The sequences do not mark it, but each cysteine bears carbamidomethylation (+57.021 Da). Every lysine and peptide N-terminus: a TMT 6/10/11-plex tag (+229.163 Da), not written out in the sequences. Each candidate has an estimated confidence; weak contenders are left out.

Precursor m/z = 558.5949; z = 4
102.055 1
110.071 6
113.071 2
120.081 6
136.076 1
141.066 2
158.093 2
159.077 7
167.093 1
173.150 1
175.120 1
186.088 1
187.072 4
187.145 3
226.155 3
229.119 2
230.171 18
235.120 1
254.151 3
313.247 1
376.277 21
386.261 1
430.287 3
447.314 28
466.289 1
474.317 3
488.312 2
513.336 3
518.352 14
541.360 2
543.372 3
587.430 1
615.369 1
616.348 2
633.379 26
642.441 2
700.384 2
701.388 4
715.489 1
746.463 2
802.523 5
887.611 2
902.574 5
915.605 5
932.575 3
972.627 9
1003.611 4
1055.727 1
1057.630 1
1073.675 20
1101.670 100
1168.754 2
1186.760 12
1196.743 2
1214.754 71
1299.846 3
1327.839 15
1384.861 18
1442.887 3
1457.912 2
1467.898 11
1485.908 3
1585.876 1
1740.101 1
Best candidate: KQSLGELIGTLN(+0.98)AAK - 99%
Modifications: deamidation on N12
Formula: C91[13C]12H178N21[15N]3O29
Theoretical neutral mass: 2230.3505 Da
Precursor error: -0.0 ppm
Explained intensity: 84%
Protein: Triosephosphate isomerase (TPI1, P60174)
Position in protein: 19-33
Order not fixed by the main ion series: none
Ions assigned: Imm-E = 102.055, int GT-H2O = 141.066, int GT = 159.077, int GE = 187.072, int LN(+0.98) = 229.119, intact tag = 230.171, y1 = 376.277, y2-NH3 = 430.287, y2 = 447.314, y3 = 518.352, b1 = 587.430, y4-H2O = 615.369, y4-NH3 = 616.348, y4 = 633.379, b2 = 715.489, y5 = 746.463, b3 = 802.523, a4 = 887.611, b4 = 915.605, b5 = 972.627, a6 = 1073.675, b6 = 1101.670, a7 = 1186.760, b7-H2O = 1196.743, b7 = 1214.754, a8 = 1299.846, b8 = 1327.839, b9 = 1384.861, a10 = 1457.912, b10-H2O = 1467.898, b10 = 1485.908

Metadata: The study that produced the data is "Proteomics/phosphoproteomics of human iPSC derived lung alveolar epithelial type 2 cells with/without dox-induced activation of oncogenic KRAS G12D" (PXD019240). Organism of origin: Homo sapiens. Recorded for this sample: strain: iPSC line with NKX2-1 GFP and SFTPC tdTomato reporters; material: iPSC-derived alveolar epithelial type 2 cells; genotype: doxycycline-inducible KRAS G12D in AAVS1; extract: whole proteome; tmt mix: doxycycline vs vehicle. The digest was prepared with trypsin. Instrument | Q Exactive HF-X. Processing: isotope clusters collapsed and converted to charge 1; other peaks left as measured.